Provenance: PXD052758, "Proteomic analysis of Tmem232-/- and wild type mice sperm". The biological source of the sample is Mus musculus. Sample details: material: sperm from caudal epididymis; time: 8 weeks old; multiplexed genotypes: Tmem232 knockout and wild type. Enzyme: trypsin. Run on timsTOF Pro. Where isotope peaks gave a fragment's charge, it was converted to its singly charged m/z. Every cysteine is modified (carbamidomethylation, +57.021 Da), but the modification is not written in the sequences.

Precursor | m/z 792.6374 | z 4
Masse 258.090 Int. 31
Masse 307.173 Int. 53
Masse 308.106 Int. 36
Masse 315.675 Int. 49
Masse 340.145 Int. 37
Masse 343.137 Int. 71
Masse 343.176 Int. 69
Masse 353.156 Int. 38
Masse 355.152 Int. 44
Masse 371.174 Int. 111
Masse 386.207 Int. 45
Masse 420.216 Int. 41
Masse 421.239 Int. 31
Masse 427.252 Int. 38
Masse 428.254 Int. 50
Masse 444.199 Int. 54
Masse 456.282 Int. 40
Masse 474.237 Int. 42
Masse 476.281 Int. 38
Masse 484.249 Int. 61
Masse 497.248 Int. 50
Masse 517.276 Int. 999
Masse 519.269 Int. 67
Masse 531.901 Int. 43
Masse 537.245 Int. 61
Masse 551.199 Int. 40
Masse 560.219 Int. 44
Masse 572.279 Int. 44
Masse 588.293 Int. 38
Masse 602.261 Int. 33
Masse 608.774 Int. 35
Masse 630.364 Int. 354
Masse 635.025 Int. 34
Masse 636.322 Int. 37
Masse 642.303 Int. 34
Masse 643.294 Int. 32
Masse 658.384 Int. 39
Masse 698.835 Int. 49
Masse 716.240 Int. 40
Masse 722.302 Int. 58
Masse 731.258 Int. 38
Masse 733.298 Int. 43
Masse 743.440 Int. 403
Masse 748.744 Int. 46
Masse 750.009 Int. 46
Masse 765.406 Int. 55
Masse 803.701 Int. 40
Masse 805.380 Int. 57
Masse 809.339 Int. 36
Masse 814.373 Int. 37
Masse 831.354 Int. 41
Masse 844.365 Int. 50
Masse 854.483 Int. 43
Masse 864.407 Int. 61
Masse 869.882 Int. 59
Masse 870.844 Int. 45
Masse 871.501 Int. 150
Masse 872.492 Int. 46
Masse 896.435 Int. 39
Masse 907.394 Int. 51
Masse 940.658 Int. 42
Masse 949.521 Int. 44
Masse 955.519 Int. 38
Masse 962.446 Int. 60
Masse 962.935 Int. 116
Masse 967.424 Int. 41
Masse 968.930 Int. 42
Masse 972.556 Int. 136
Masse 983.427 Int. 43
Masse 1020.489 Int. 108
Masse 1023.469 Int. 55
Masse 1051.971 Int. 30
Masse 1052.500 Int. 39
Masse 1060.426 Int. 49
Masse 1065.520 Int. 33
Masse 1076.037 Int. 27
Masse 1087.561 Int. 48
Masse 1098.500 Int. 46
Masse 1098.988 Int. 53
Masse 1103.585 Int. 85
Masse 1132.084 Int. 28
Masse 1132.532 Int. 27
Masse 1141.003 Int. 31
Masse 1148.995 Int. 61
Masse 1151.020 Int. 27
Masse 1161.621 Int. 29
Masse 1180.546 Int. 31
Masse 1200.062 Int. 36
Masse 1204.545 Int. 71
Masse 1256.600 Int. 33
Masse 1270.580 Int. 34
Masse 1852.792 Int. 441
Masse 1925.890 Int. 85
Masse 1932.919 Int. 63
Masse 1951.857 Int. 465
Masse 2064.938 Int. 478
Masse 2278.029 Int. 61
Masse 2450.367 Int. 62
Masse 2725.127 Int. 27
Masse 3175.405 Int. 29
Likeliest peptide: VKEFCENLSADCRENVIMTQILPCIK (highly likely)
Modifications: only the fixed ones; Molecular formula: C134H223N37O43S4; Calculated mass: 3166.5283 Da; Explained intensity: 58%; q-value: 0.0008; Protein: Serine/threonine-protein phosphatase 2A 65 kDa regulatory subunit A alpha isoform (Ppp2r1a, Q76MZ3); Species: Mus musculus; Observed mass: 3166.520 Da
Marked peaks:
* 517.276 = y4
* 630.364 = y5 +L
* 743.440 = y6 +I
* 871.501 = y7 +Q
* 972.556 = y8 +T
* 1103.585 = y9 +M
* 658.384 = y11++ +VI
* 907.394 = b7
* 1020.489 = b8 +L
* 537.245 = b13+++
* 869.882 = b14++ +E
* 1852.792 = b15 +N
* 1951.857 = b16 +V
* 2064.938 = b17 +I
* 1098.500 = b18++ +M
* 307.173 = y5-NH3++
* 854.483 = y7-NH3
* 955.519 = y8-NH3
* 1065.520 = y18-H2O++
* 967.424 = b16-H2O++
* 1204.545 = b20-NH3++
* 258.090 = internal PC
* 308.106 = internal FC
* 371.174 = internal LPC
* 456.282 = internal TQIL
* 474.237 = internal IMTQ
* 560.219 = internal CREN